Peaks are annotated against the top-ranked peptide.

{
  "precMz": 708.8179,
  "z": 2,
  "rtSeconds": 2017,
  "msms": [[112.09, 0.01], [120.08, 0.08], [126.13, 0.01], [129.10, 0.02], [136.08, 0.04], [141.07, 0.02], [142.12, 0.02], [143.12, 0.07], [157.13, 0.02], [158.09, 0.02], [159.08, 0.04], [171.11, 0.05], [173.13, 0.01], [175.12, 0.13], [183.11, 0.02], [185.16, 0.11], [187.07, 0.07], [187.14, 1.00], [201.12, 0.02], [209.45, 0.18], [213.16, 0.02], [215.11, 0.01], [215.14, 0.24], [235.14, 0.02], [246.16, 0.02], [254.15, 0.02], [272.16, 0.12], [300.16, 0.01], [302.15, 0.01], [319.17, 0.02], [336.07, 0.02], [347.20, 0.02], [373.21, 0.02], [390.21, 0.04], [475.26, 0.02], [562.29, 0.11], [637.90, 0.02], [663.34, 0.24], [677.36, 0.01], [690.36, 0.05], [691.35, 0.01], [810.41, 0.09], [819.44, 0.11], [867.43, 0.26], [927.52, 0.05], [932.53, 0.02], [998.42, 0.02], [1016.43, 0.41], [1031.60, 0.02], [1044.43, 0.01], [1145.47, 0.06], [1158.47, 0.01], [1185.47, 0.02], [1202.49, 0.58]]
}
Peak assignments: 175.12 [y1 +R]; 246.16 [y2 +A]; 347.20 [y3 +T]; 475.26 [y4 +Q]; 562.29 [y5 +S]; 663.34 [y6 +T]; 810.41 [y7 +F]; 867.43 [y8 +G]; 1016.43 [y9 +C[Methylthio]]; 1145.47 [y10 +E]; 1202.49 [y11 +G]; 215.14 [b2 +TL]; 272.16 [b3 +G]; 158.09 [y1-NH3]; 998.42 [y9-H2O]; 1185.47 [y11-NH3]; 254.15 [b3-H2O]; 187.14 [a2]; 143.12 [internal LG-CO]; 159.08 [internal GE-CO]; 171.11 [internal LG]; 187.07 [internal GE]; 300.16 [internal LGE]; 336.07 [internal GEC[Methylthio]]; 112.09 [imm R-NH3]; 120.08 [imm F]
Suggested sequence: TLGEC[Methylthio]GFTSQTAR (prob. 0.99)
Formula: C57H93N17O21S2
Monoisotopic mass: 1415.6173 Da
Mass error: +2.8 ppm
Share of listed intensity explained: 80%
Bonds covered: 11 of 12
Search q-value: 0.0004
Source protein: Elongin-B (ELOB, Q15370)
Location: 56-68
Organism: Homo sapiens

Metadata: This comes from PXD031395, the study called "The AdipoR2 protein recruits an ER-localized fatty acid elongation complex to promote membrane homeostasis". The study's record names Caenorhabditis elegans and Homo sapiens. Sample details: strain: HEK293; material: cells; genotype: HA::AdipoR2 stable expression; extract: anti-HA immunoprecipitate; method: Q Exactive HF, HCD. Digestion protease: trypsin. For these spectra the fragmentation method was HCD.